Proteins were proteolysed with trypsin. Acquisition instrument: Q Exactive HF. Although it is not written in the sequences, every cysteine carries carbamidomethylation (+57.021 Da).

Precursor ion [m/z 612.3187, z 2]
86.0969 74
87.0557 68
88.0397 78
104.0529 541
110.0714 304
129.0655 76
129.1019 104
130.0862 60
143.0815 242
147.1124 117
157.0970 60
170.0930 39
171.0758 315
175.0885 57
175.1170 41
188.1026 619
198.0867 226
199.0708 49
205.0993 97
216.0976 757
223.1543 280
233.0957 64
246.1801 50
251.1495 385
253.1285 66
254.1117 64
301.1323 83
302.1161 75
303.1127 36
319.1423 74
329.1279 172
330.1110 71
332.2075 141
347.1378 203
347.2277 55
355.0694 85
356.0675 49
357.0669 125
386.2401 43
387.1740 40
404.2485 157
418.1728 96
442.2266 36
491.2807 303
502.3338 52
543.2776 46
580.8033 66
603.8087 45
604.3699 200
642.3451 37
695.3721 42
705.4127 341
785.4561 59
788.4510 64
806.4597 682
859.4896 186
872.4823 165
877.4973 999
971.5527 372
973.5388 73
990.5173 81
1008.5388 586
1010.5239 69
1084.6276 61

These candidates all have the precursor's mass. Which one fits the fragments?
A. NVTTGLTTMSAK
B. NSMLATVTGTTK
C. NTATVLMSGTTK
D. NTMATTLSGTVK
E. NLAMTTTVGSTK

D, namely NTMATTLSGTVK. For the b and y ions, the match counts are 2 for A, 1 for B, 3 for C, 13 for D and 2 for E.

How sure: 99%
Ions assigned: [(147.1124, "y1"), (246.1801, "y2"), (347.2277, "y3"), (404.2485, "y4"), (491.2807, "y5"), (604.3699, "y6"), (705.4127, "y7"), (806.4597, "y8"), (877.4973, "y9"), (1008.5388, "y10"), (216.0976, "b2"), (347.1378, "b3"), (418.1728, "b4"), (129.1019, "y1-H2O"), (130.0862, "y1-NH3"), (386.2401, "y4-H2O"), (788.4510, "y8-H2O"), (859.4896, "y9-H2O"), (990.5173, "y10-H2O"), (198.0867, "b2-H2O"), (199.0708, "b2-NH3"), (329.1279, "b3-H2O"), (330.1110, "b3-NH3"), (87.0557, "a1"), (188.1026, "a2"), (319.1423, "a3"), (603.8087, "precursor-NH3 2+"), (205.0993, "int(TM-CO)"), (233.0957, "int(TM)"), (86.0969, "imm(L/I)"), (104.0529, "imm(M)")]
Likely co-fragmented peptide: HLVSGPEIITR, 2+, precursor 611.35. Ions: y1 175.1170, b2 251.1495, y4 502.3338, y8 872.4823, y9 971.5527, y10 1084.6276